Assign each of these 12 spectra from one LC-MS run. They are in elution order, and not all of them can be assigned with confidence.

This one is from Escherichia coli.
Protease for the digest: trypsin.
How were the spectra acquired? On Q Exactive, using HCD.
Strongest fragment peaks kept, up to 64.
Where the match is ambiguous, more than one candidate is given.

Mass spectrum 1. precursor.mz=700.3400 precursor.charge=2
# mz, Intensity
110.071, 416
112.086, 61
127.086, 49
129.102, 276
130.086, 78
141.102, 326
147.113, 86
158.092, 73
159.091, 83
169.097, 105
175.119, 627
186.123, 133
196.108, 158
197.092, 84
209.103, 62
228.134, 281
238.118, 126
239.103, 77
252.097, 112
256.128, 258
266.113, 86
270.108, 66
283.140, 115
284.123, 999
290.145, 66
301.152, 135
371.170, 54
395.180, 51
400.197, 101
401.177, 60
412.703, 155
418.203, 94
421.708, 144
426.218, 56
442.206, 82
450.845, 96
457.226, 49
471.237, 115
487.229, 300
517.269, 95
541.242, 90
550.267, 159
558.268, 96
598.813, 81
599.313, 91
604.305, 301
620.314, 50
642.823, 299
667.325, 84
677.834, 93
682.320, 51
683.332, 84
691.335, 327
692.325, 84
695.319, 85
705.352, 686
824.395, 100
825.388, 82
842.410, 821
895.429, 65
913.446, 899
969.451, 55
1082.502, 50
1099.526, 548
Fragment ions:
imm H 110.071
imm R-NH3 112.086
y_1-NH3 158.092
imm W 159.091
y_1 175.119
int(AH) 209.103
int(VQ) 228.134
b_2-H2O 283.140
b_2-NH3 284.123
y_2 290.145
b_2 301.152
int(WAH) 395.180
y_3-H2O 400.197
y_3-NH3 401.177
y_7-H2O 2+ 412.703
y_3 418.203
y_7 2+ 421.708
b_7 2+ 442.206
y_8 2+ 457.226
b_3 487.229
y_4 517.269
b_4-NH3 541.242
y_9 2+ 550.267
b_4 558.268
y_5 604.305
a_5 667.325
precursor-H2O 2+ 691.335
b_5 695.319
y_6 705.352
y_7-H2O 824.395
y_7-NH3 825.388
y_7 842.410
y_8-H2O 895.429
y_8 913.446
y_9-NH3 1082.502
y_9 1099.526
Ranked matches:
1. [Carbamidomethyl]-DKWAHTSVQDR (weak)
2. DK[Carbamidomethyl]WAHTSVQDR (very weak)
Same sequence; the site is what is uncertain.

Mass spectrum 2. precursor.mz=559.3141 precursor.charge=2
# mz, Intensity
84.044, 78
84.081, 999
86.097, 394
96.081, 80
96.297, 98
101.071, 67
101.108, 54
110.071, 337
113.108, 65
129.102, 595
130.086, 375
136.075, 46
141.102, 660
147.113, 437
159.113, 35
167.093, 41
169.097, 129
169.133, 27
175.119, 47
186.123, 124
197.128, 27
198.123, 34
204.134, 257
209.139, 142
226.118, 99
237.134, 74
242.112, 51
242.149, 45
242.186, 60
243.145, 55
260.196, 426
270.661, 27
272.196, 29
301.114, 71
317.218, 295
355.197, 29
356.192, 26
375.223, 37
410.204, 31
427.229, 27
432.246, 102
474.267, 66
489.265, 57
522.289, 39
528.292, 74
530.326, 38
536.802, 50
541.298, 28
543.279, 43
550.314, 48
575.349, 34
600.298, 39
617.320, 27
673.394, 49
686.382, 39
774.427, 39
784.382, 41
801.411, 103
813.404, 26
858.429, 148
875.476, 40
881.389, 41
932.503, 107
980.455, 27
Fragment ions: -
Ranked matches: no peptide assigned

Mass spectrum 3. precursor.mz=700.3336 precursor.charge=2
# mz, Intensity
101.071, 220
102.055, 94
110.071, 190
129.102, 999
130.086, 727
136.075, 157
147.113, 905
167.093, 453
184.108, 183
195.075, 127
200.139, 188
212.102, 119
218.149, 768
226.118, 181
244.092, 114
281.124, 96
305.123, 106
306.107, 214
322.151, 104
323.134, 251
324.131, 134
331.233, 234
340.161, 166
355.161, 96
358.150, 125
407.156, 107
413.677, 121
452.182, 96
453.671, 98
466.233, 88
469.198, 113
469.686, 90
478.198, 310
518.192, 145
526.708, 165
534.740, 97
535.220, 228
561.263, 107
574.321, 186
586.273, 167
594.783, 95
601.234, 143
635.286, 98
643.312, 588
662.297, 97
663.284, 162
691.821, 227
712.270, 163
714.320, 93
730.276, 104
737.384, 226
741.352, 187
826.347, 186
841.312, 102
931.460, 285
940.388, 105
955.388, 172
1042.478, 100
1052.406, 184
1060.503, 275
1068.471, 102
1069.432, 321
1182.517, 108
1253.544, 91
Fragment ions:
imm Q 101.071
imm E 102.055
imm H 110.071
y_1-H2O 129.102
y_1-NH3 130.086
imm Y 136.075
y_1 147.113
a_2 184.108
b_2-NH3 195.075
y_2-H2O 200.139
b_2 212.102
y_2 218.149
int(PQ) 226.118
int(NE) 244.092
b_3-H2O 322.151
b_3-NH3 323.134
int(EH[Carbamidomethyl]) 324.131
y_3 331.233
b_3 340.161
int(PQE) 355.161
int(H[Carbamidomethyl]Y) 358.150
int(YNE) 407.156
b_6 2+ 413.677
b_4-NH3 452.182
y_7 2+ 466.233
b_4 469.198
b_8-NH3 2+ 526.708
b_8 2+ 535.220
y_5 574.321
y_9-NH3 2+ 586.273
y_9 2+ 594.783
int(EH[Carbamidomethyl]YN) 601.234
a_5 635.286
y_10 2+ 643.312
b_5 663.284
precursor-NH3 2+ 691.821
y_6 737.384
b_6 826.347
y_7 931.460
b_7 940.388
b_8-NH3 1052.406
y_8 1060.503
b_8 1069.432
b_9 1182.517
b_10 1253.544
Ranked matches:
1. NPQEH[Carbamidomethyl]YNELAK (moderate)

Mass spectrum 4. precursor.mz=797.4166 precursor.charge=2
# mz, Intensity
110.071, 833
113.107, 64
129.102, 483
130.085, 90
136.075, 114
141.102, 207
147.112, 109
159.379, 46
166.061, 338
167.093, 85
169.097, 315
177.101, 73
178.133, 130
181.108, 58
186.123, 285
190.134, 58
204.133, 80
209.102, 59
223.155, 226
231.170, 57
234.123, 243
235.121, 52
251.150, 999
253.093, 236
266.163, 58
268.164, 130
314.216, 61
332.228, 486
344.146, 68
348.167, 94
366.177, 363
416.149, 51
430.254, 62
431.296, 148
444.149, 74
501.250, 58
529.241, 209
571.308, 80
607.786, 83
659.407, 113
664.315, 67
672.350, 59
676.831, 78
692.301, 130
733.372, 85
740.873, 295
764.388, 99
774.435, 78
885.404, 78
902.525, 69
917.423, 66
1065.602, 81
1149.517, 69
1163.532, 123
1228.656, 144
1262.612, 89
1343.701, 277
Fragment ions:
imm H 110.071
y_1-H2O 129.102
y_1-NH3 130.085
imm Y 136.075
y_1 147.112
a_2 223.155
b_2 251.150
int(HD) 253.093
y_2-H2O 314.216
y_2 332.228
int(DEV) 344.146
b_3-H2O 348.167
b_3 366.177
y_3 431.296
b_4 529.241
y_5 659.407
y_10 2+ 672.350
b_5 692.301
y_11 2+ 740.873
y_6 774.435
y_7 902.525
b_7-H2O 917.423
y_8 1065.602
b_9 1163.532
y_9 1228.656
b_10 1262.612
y_10 1343.701
Ranked matches:
1. LHDYYKDEVVK[Carbamidomethyl]K (moderate)

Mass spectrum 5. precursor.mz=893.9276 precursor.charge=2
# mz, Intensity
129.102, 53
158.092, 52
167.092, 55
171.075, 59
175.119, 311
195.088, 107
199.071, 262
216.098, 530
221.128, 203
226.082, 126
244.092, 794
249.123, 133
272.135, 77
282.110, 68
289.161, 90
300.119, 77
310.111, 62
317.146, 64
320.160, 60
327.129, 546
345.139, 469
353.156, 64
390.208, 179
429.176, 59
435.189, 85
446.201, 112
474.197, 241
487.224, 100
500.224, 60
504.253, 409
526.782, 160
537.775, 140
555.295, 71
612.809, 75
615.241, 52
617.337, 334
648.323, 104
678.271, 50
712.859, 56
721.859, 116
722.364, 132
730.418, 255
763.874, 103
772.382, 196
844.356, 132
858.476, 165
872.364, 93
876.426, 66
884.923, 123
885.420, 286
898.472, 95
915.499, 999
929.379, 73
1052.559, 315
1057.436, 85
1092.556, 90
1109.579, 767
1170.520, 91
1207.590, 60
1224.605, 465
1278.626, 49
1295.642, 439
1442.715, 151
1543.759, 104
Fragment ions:
y_1-NH3 158.092
int(GH-CO) 167.092
y_1 175.119
int(GH) 195.088
a_2 216.098
int(TF-CO) 221.128
b_2-H2O 226.082
b_2 244.092
int(TF) 249.123
y_2-NH3 272.135
y_2 289.161
a_3 317.146
int(TFA) 320.160
b_3-H2O 327.129
b_3 345.139
y_3 390.208
int(TFAD) 435.189
b_4-H2O 474.197
y_4-NH3 487.224
y_4 504.253
y_9 2+ 526.782
y_10 2+ 555.295
y_11 2+ 612.809
y_5 617.337
y_12 2+ 648.323
b_6 678.271
y_13-H2O 2+ 712.859
y_13 2+ 721.859
y_13 2+ M+1 722.364
y_6 730.418
y_14-NH3 2+ 763.874
y_14 2+ 772.382
y_7 858.476
precursor-H2O 2+ 884.923
precursor-NH3 2+ 885.420
y_8-NH3 898.472
y_8 915.499
b_9 929.379
y_9 1052.559
b_10 1057.436
y_10-NH3 1092.556
y_10 1109.579
b_11 1170.520
y_11-NH3 1207.590
y_11 1224.605
y_12-NH3 1278.626
y_12 1295.642
y_13 1442.715
y_14 1543.759
Ranked matches:
1. [Carbamidomethyl]-GETFADGHGQLLNTNR (moderate)

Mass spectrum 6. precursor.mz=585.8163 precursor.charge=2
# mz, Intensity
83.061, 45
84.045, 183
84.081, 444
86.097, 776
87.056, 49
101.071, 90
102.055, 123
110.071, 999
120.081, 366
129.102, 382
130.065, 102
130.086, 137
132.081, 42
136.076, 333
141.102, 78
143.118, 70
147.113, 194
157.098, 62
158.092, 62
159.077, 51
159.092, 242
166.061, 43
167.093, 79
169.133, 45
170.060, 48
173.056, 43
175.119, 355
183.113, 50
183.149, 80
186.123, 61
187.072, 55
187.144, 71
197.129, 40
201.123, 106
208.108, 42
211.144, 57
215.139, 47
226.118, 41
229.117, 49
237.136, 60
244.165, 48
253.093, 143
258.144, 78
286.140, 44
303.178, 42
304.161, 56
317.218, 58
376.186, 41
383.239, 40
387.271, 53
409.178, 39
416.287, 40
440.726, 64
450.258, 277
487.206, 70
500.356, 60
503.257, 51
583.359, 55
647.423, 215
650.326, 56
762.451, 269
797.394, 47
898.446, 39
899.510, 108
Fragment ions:
imm L/I 86.097
imm H 110.071
imm F 120.081
int(GV-CO) 129.102
int(GV) 157.098
y_1-NH3 158.092
b_2 173.056
y_1 175.119
int(VH) 237.136
int(HD) 253.093
int(DFI) 376.186
y_3 387.271
y_7 2+ 450.258
y_4 500.356
y_5 647.423
y_6 762.451
y_7 899.510
Ranked matches:
1. N[Deamidated]GVHDFILVR (strong)
Precursor error: -1.1 ppm

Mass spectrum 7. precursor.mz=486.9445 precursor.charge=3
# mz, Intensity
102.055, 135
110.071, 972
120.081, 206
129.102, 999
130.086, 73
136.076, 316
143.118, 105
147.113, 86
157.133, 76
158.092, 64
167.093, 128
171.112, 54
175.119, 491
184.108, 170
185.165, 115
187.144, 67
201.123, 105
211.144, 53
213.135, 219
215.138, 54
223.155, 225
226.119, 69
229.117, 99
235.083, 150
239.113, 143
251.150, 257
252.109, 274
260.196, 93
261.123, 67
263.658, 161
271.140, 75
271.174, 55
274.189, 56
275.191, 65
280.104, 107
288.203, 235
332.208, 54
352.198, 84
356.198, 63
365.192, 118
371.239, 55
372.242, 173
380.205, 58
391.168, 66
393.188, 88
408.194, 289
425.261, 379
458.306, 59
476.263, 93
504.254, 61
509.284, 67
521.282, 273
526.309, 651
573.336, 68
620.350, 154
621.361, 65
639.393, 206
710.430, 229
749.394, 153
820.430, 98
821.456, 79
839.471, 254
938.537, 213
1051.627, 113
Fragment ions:
imm E 102.055
imm H 110.071
a_1 129.102
y_1-NH3 158.092
y_1 175.119
int(LT-CO) 187.144
int(VE-CO) 201.123
y_3 2+ 213.135
int(LT) 215.138
int(HL-CO) 223.155
int(VE) 229.117
int(TH) 239.113
int(HL) 251.150
int(NH) 252.109
y_4 2+ 263.658
b_2 271.140
y_2-NH3 271.174
y_2 288.203
int(LTH) 352.198
int(NHL) 365.192
a_3 380.205
b_3-NH3 391.168
b_3 408.194
y_3 425.261
b_4-NH3 504.254
y_4-NH3 509.284
b_4 521.282
y_4 526.309
b_5 620.350
y_5 639.393
y_6 710.430
b_6 749.394
b_7 820.430
y_7-H2O 821.456
y_7 839.471
y_8 938.537
y_9 1051.627
Ranked matches:
1. [Carbamidomethyl]-VNHLVEALTHLR (moderate)

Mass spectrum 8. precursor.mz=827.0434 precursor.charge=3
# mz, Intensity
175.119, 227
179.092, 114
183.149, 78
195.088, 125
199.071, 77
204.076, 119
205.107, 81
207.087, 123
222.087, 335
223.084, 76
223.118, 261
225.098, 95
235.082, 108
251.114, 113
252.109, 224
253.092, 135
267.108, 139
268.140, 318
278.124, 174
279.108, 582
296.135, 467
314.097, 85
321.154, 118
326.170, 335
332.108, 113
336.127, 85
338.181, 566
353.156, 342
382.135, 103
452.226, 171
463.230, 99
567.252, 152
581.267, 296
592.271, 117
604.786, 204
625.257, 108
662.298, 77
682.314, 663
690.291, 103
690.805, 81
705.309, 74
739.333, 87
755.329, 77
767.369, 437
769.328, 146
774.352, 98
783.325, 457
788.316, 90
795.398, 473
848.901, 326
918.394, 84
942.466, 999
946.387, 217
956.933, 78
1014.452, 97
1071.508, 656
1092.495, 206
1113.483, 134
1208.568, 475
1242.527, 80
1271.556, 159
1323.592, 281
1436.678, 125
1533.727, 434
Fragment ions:
y_1 175.119
int(HG) 195.088
int(DH-CO) 225.098
int(DH) 253.092
int(HE) 267.108
a_2 268.140
b_2-H2O 278.124
b_2 296.135
int(DTD-H2O) 314.097
y_2-NH3 321.154
int(PLD) 326.170
int(DTD) 332.108
y_2 338.181
b_3 353.156
int(DHE) 382.135
b_4 452.226
int(PLDH) 463.230
b_5 567.252
y_5 581.267
int(PLDHE) 592.271
y_10 2+ 604.786
y_11 2+ 662.298
y_6 682.314
a_7 755.329
y_13 2+ 767.369
b_13 2+ 769.328
y_20 3+ 774.352
b_7 783.325
y_7 795.398
y_14 2+ 848.901
a_8 918.394
y_8 942.466
b_8 946.387
y_16 2+ 956.933
y_17 2+ 1014.452
y_9 1071.508
y_19 2+ 1092.495
y_10 1208.568
b_11 1271.556
y_11 1323.592
y_12 1436.678
y_13 1533.727
Ranked matches:
1. [Carbamidomethyl]-THGVDTDYPLDHEFITGGEYR (moderate)
2. TH[Carbamidomethyl]GVDTDYPLDHEFITGGEYR (very weak)
Same sequence; the site is what is uncertain.

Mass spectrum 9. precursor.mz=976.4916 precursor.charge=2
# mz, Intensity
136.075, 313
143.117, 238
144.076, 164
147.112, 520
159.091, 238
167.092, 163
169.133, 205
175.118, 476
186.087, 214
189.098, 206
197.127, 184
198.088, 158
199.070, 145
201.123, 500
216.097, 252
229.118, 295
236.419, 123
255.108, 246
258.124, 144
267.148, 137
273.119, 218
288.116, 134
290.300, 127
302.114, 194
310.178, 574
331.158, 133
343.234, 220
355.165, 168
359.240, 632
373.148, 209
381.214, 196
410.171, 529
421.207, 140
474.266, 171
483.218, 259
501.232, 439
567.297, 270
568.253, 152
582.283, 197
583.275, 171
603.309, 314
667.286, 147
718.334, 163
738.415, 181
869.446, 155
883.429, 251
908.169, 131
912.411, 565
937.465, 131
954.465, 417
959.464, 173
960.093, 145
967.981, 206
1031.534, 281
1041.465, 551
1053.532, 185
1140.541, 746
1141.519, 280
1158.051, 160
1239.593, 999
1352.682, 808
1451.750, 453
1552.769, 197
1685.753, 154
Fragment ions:
y_1 175.118
int(NT-H2O) 198.088
a_2 201.123
int(NT) 216.097
b_2 229.118
int(GNT-H2O) 255.108
int(GNT) 273.119
y_3 359.240
y_4 474.266
b_5-H2O 483.218
b_5 501.232
b_6-H2O 582.283
b_6-NH3 583.275
y_5 603.309
y_6 718.334
y_7 912.411
precursor-NH3 2+ 967.981
y_8 1041.465
y_9 1140.541
y_10 1239.593
y_11 1352.682
y_12 1451.750
y_13 1552.769
Ranked matches:
1. DLGNTVIVVEH[Carbamidomethyl]DEDAIR (strong)
Precursor error: +2.0 ppm

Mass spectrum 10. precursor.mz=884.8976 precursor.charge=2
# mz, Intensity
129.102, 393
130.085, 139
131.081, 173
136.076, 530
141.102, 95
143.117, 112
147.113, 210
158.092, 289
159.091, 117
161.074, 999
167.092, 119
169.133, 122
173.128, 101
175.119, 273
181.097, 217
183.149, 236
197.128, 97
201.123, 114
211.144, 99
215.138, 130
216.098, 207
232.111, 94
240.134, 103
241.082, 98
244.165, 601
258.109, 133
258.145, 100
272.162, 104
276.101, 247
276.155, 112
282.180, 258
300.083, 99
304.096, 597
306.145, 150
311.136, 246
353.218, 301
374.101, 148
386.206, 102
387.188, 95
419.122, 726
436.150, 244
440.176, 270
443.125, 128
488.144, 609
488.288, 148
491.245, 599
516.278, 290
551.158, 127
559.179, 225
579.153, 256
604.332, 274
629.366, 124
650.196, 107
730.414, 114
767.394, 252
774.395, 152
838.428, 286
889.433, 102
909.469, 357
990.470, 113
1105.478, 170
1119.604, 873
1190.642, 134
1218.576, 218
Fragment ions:
y_1-H2O 129.102
y_1-NH3 130.085
imm Y 136.076
y_1 147.113
a_1 161.074
int(IS-CO) 173.128
int(PI-CO) 183.149
int(IS) 201.123
int(PI) 211.144
int(SQ) 216.098
int(QE) 258.109
y_2-H2O 258.145
a_2 276.101
y_2 276.155
int(API) 282.180
b_2 304.096
int(AAY) 306.145
int(APIA) 353.218
y_3-H2O 386.206
y_3-NH3 387.188
b_3 419.122
y_4 491.245
int(PIAAY) 516.278
a_4 551.158
b_4 579.153
y_5 604.332
int(PIAAYI) 629.366
b_5 650.196
y_6 767.394
y_7 838.428
y_8 909.469
y_10 1119.604
y_11 1190.642
Ranked matches:
1. [Carbamidomethyl]-MDDC[Carbamidomethyl]APIAAYISQEK (moderate)

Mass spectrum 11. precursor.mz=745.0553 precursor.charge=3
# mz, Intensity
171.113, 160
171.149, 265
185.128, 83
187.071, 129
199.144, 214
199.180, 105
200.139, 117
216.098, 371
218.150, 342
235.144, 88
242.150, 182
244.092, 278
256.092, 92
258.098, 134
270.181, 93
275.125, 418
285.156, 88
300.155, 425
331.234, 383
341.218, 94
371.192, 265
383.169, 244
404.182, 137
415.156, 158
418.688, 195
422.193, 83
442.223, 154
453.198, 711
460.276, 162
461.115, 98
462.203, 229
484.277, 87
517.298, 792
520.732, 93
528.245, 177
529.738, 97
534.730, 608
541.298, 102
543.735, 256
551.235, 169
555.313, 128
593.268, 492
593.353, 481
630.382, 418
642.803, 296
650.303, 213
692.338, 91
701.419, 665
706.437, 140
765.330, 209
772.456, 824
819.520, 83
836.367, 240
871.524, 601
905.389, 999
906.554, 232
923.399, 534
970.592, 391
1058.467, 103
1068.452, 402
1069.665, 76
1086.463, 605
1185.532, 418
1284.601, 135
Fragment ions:
a_2 216.098
b_2 244.092
b_4 415.156
b_5 528.245
y_5 593.353
y_6 706.437
y_7 819.520
y_8 906.554
Ranked matches:
1. [Carbamidomethyl]-DAGNIIIDDDDISLLPLHAR (very weak)

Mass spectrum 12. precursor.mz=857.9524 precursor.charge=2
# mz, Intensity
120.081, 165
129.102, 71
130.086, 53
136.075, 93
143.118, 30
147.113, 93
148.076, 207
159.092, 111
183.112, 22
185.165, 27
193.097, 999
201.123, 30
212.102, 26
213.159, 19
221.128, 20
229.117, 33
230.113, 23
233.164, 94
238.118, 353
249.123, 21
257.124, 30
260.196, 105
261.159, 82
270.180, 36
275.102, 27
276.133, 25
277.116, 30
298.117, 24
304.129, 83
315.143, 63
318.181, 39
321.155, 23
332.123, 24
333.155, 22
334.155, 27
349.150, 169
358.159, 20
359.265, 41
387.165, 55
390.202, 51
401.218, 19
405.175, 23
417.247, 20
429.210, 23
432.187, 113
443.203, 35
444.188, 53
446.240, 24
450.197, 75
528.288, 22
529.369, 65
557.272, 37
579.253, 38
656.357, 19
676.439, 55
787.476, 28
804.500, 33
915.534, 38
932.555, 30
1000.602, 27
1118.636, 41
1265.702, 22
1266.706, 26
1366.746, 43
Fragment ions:
imm F 120.081
y_1-H2O 129.102
y_1-NH3 130.086
imm Y 136.075
y_1 147.113
imm W 159.092
int(LV-CO) 185.165
a_1 193.097
int(QT-H2O) 212.102
int(LV) 213.159
int(TF-CO) 221.128
int(QT) 230.113
int(TF) 249.123
int(QQ) 257.124
y_2 260.196
int(GLV) 270.180
int(QF) 276.133
int(WQ) 315.143
int(FGL) 318.181
a_2 321.155
b_2-NH3 332.123
int(QFG) 333.155
int(FW) 334.155
b_2 349.150
y_3 359.265
int(FGLV) 417.247
b_3-H2O 432.187
int(WQQ) 443.203
int(QFGL) 446.240
b_3 450.197
y_5 529.369
b_4-H2O 579.253
y_6 676.439
y_7-NH3 787.476
y_7 804.500
y_8-NH3 915.534
y_8 932.555
y_9 1118.636
y_10 1265.702
y_10 M+1 1266.706
y_11 1366.746
Ranked matches:
1. [Carbamidomethyl]-YQTFWQQFGLVLK (moderate)